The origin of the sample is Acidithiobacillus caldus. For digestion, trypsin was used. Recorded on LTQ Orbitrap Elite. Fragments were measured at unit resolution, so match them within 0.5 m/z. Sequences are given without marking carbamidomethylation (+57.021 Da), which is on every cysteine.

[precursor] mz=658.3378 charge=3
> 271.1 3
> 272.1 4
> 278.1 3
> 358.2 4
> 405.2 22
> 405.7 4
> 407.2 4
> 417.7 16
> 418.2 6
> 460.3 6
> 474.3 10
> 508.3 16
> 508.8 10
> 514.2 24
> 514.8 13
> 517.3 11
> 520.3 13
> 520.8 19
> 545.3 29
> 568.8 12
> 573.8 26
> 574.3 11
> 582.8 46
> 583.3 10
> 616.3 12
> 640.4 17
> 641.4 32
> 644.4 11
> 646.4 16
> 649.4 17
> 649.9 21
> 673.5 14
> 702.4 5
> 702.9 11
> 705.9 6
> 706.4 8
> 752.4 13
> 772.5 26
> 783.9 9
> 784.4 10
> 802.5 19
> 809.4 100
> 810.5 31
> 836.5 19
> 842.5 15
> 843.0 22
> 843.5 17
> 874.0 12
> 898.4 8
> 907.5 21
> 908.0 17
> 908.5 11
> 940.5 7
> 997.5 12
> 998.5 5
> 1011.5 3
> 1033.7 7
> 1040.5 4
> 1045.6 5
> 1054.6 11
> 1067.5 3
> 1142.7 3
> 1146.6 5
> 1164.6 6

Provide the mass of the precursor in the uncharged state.
1971.992 Da [(m/z − 1.00728) × 3].

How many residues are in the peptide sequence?
Length: 20 residues.

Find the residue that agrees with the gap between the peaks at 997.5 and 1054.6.
Gap 57.1: glycine (G), residue mass 57.0.

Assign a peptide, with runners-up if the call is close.
AHVVILGAGTGGMPAAYEMK, probability 99%

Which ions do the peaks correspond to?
{"y2": 278.1, "b10^2": 460.3, "b12-H2O^2": 508.3, "b12^2": 517.3, "b5": 520.3, "b13-H2O^2": 573.8, "b13^2": 582.8, "y5": 641.4, "b16^2": 702.4, "y16^2 or b17^2": 783.9, "y7": 809.4, "y7 13C": 810.5, "y8": 940.5, "y9": 997.5, "y9 13C": 998.5, "b12": 1033.7, "y10": 1054.6, "b13-H2O": 1146.6, "b13": 1164.6}